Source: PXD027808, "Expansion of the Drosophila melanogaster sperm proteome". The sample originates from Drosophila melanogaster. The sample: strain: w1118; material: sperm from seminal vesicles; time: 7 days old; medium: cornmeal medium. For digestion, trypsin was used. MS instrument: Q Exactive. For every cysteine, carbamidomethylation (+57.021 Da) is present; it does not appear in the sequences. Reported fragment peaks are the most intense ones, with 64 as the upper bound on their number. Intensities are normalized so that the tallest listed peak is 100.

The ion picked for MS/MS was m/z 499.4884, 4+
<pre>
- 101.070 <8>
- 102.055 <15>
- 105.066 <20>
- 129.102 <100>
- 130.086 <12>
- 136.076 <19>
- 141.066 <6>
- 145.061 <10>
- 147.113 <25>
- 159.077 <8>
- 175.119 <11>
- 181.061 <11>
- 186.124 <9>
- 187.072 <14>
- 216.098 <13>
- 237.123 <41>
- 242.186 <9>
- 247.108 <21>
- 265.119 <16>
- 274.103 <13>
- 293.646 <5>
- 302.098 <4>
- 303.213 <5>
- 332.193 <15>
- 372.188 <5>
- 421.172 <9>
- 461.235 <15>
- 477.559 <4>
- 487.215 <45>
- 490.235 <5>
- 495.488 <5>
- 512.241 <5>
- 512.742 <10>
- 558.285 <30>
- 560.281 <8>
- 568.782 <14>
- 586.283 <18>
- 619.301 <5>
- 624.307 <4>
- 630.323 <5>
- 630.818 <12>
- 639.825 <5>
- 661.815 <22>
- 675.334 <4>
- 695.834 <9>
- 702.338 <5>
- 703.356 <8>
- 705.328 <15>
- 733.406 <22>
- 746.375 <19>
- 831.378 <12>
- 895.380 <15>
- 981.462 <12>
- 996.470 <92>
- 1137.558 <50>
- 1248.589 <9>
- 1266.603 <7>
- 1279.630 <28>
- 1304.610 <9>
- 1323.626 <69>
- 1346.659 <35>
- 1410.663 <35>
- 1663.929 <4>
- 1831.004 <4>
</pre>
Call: GKDADVSGELKEM[Oxidation]SAEGQK [almost certain]
PTMs: oxidation on M13
Elemental formula: C80H135N23O34S
Theoretical neutral mass: 1993.9262 Da
Error: -0.9 ppm
Intensity explained: 39%
Cleavages seen: 12 of 18
Measured neutral mass: 1993.924 Da
Order not shown by the fragments: G1-K2, D3-A4, G8-E9, E12-M13, S14-A15, G17-Q18
Peak assignments:
imm. Q: 101.070
imm. E: 102.055
y1-H2O: 129.102
y1-NH3: 130.086
y1: 147.113
b2: 186.124
int. SGE: 274.103
b6(2+): 293.646
int. DAD: 302.098
y3: 332.193
b4: 372.188
y4: 461.235
b5: 487.215
y9(2+): 512.241
a6: 558.285
y10(2+): 568.782
b6: 586.283
y6: 619.301
y11-H2O(2+): 624.307
y12(2+): 661.815
y7-CH4SO: 702.338
y13(2+): 705.328
y8-CH4SO: 831.378
y8: 895.380
y11-NH3: 1248.589
y12-H2O: 1304.610